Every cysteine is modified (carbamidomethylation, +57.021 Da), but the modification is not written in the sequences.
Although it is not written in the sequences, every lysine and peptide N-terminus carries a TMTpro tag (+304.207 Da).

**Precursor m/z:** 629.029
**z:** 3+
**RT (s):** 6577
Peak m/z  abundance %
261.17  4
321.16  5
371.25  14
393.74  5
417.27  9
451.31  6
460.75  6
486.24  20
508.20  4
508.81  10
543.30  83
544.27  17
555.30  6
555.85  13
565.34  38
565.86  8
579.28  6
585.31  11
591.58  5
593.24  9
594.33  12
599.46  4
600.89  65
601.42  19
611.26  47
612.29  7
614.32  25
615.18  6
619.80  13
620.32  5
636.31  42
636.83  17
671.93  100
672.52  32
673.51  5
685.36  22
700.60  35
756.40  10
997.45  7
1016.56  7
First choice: LAALLDDLAAAGDPVR
Probability correct: 99%
PTMs: only the fixed ones
Calculated monoisotopic mass: 1884.0641 Da
Share of listed intensity explained: 66%
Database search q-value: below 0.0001
Identified fragments:
* 371.25 = y3
* 393.74 = b5++
* 451.31 = b6++
* 486.24 = y4
* 508.81 = b7++
* 543.30 = y5
* 544.27 = y5 isotope
* 565.34 = b8++
* 600.89 = b9++
* 614.32 = y6
* 615.18 = y6 isotope
* 636.31 = b10++
* 671.93 = b11++
* 685.36 = y7
* 700.60 = b12++
* 756.40 = y8
* 1016.56 = b7

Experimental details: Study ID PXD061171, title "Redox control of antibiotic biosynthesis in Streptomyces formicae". Species sampled: Streptomyces formicae. The sample: material: whole-cell biomass; medium: SFM agar; time: 5 days growth. The digest was prepared with trypsin. Peptides were fragmented with CID and the spectra were recorded on Orbitrap Eclipse. Low-resolution MS/MS; allow 0.5 m/z on fragment masses.